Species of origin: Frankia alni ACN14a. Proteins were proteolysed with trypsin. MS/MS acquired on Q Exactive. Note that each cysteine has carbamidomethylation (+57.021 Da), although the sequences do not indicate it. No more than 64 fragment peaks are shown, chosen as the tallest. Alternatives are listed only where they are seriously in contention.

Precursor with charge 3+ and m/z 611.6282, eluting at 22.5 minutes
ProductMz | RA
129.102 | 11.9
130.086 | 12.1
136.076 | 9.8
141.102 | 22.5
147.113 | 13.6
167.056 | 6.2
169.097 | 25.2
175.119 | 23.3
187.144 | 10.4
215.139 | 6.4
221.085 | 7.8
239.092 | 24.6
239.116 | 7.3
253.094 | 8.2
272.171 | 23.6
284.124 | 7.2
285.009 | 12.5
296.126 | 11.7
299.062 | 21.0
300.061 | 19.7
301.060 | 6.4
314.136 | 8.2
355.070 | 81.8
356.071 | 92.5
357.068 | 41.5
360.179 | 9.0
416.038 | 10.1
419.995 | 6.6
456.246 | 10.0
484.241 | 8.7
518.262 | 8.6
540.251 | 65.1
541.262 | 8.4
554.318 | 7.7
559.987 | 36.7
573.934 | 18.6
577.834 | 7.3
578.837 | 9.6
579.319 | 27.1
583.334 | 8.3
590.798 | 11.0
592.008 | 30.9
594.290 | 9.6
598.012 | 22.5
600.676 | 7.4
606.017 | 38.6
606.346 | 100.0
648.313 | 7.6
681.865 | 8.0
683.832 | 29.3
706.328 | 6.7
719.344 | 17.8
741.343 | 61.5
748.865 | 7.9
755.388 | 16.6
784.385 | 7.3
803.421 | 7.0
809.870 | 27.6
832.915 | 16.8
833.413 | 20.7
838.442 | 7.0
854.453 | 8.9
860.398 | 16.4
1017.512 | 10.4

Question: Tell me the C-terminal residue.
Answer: R, arginine.

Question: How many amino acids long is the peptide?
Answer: It contains 16 residues.

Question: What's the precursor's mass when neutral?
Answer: The neutral mass is 1831.863 Da, from (m/z − 1.00728) × 3.

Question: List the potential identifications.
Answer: ITHDADRFGTPNTMTR (confidence 99%)

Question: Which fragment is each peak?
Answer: 540.251 [y14+++], 741.343 [y13++], 683.832 [y12++], 809.870 [y14++], 175.119 [y1+], 573.934 [y15+++], 719.344 [y6+], 860.398 [y15++], 590.798 [y10++], 187.144 [a2+], 360.179 [y6++], 648.313 [y11++], 215.139 [b2+]